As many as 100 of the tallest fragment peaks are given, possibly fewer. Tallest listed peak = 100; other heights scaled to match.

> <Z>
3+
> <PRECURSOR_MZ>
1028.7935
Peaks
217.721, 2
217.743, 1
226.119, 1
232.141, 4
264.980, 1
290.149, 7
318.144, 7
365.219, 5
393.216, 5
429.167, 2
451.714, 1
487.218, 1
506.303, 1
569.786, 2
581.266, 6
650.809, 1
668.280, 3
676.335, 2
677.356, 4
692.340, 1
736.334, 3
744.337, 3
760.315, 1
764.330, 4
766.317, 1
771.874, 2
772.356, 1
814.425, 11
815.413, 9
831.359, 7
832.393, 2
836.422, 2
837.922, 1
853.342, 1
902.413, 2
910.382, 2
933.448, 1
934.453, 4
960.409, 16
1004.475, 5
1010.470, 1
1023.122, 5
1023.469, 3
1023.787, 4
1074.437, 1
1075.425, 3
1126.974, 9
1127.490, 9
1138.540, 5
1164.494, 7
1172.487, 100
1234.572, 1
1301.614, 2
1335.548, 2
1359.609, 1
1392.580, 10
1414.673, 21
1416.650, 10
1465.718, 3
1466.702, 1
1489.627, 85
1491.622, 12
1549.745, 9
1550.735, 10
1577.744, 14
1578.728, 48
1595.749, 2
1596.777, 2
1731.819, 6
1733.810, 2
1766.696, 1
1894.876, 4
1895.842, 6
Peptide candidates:
1. QPALLGDHPPEYGGYPGYPDESYGYEGR, probability 90%
Monoisotopic mass: 3083.3573 Da | Share of listed intensity explained: 77% | Cleavages seen: 13 of 27 | Protein match: Heterogeneous nuclear ribonucleoprotein L2 (hnrnpl2, A8KC22) | Protein positions: 245-272 | Taxon: Danio rerio | Observed mass: 3083.359 Da | Order not fixed by the main ion series: Q1-P2, A3-H8, P9-Y12, G13-Y15, G24-E26, G27-R28
Peak assignments: 1172.487 is y10, 1489.627 is y13, 1578.728 is b15-NH3, 1414.673 is b14-H2O, 960.409 is y8, 1577.744 is b15-H2O, 814.425 is b8-H2O, 1392.580 is y12, 1126.974 is y20^2, 815.413 is b8-NH3, 1127.490 is b21^2, 318.144 is int(GYP), 831.359 is y7, 581.266 is y5, 1731.819 is b17-H2O, 1895.842 is b18-NH3, 393.216 is b4-NH3, 1138.540 is b11-NH3, 1023.122 is p-NH3^3, 1894.876 is b18-H2O, 677.356 is b7-H2O, 232.141 is y2, 744.337 is y6, 668.280 is y11^2, 1075.425 is y9, 1595.749 is b15, 1335.548 is y11, 569.786 is b11-NH3^2, 1301.614 is b12-NH3, 1766.696 is y16, 506.303 is b5-NH3, 650.809 is b12-H2O^2, 487.218 is int(PPEY), 226.119 is b2

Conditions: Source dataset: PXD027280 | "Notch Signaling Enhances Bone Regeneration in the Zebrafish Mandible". Sample organism: Danio rerio. The sample: material: regenerating mandible tissue. Protease for the digest: trypsin. These spectra were measured on Q Exactive HF. Fragment m/z values are singly charged equivalents where a charge could be assigned, and as recorded otherwise.